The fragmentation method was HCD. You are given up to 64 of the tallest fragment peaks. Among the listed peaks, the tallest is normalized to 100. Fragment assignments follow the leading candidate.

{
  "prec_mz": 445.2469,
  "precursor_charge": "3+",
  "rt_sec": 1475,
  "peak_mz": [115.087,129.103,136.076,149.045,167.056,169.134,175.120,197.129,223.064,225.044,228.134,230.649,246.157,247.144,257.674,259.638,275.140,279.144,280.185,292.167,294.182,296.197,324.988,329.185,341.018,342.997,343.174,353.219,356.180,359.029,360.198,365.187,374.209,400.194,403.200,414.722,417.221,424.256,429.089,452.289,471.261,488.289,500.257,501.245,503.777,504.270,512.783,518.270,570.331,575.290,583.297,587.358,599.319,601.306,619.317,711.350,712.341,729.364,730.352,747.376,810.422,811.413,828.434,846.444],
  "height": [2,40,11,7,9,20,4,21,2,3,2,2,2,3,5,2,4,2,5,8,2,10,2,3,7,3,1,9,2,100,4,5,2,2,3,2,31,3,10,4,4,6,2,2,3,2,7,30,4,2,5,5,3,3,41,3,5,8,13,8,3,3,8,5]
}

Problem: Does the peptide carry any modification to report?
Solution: None to report.

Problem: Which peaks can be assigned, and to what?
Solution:
175.120,y1
246.157,y2
360.198,y3
417.221,y4
518.270,y5
259.638,y5++
619.317,y6
747.376,y7
846.444,y8
292.167,b2
488.289,b4
587.358,b5
294.182,b5++
343.174,y3-NH3
400.194,y4-NH3
500.257,y5-H2O
501.245,y5-NH3
601.306,y6-H2O
729.364,y7-H2O
730.352,y7-NH3
365.187,y7-H2O++
828.434,y8-H2O
414.722,y8-H2O++
512.783,y10-H2O++
275.140,b2-NH3
471.261,b4-NH3
570.331,b5-NH3
169.134,internal PV-CO
197.129,internal PV
228.134,internal VQ
296.197,internal PVV
329.185,internal VQT
424.256,internal PVVQ
136.076,imm. Y

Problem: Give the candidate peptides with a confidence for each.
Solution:
* YKPVVQTTGNAR: near certain

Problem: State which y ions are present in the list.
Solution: y1, y2, y3, y4, y5, y6, y7 and y8.

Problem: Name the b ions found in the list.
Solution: b2, b4 and b5.